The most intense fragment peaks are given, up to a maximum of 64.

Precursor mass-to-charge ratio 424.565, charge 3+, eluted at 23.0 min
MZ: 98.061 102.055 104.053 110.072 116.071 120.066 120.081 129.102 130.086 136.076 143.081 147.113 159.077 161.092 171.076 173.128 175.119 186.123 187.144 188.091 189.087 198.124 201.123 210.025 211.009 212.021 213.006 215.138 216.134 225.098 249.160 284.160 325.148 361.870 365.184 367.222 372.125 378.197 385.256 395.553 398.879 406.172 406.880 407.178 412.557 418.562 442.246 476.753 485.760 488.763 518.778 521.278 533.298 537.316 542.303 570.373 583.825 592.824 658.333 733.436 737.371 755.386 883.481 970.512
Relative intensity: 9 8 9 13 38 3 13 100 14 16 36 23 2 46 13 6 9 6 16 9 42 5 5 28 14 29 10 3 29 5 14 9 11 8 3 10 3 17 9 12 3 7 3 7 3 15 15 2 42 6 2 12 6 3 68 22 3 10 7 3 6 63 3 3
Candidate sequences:
  STLSKPHGVSMK (0.99)
Modified residues: none
Chemical formula: C54H94N16O17S
Calculated monoisotopic mass: 1270.6704 Da
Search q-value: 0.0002
Protein: Zinc finger protein 33A (ZNF33A, Q06730)
Protein positions: 287-298
Protein's organism: Homo sapiens
Order not fixed by the main ion series: G8-V9, S10-M11
What each peak is: Imm-M 104.05 | Imm-H 110.07 | y1-18 129.10 | y1-17 130.09 | y1 147.11 | a2 161.09 | b2-18 171.08 | internal LS-28 173.13 | internal TL-28 187.14 | b2 189.09 | internal SK-18 198.12 | internal LS 201.12 | internal TL 215.14 | internal SK 216.13 | b3-18 284.16 | y10^3+ 361.87 | y3 365.18 | y7^2+ 378.20 | y11^3+ 395.55 | precursor-18^3+ 418.56 | y8^2+ 442.25 | y9-18^2+ 476.75 | y9^2+ 485.76 | b10-18^2+ 488.76 | y5 521.28 | y10-18^2+ 533.30 | y10^2+ 542.30 | y11-18^2+ 583.83 | y11^2+ 592.82 | y6 658.33 | y7-18 737.37 | y7 755.39 | y8 883.48 | y9 970.51

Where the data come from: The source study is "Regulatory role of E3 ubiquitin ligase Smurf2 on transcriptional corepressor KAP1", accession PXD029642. The sample was prepared from Homo sapiens. Enzymatic digestion was performed using trypsin. Fragmentation by HCD; spectra measured on Q Exactive.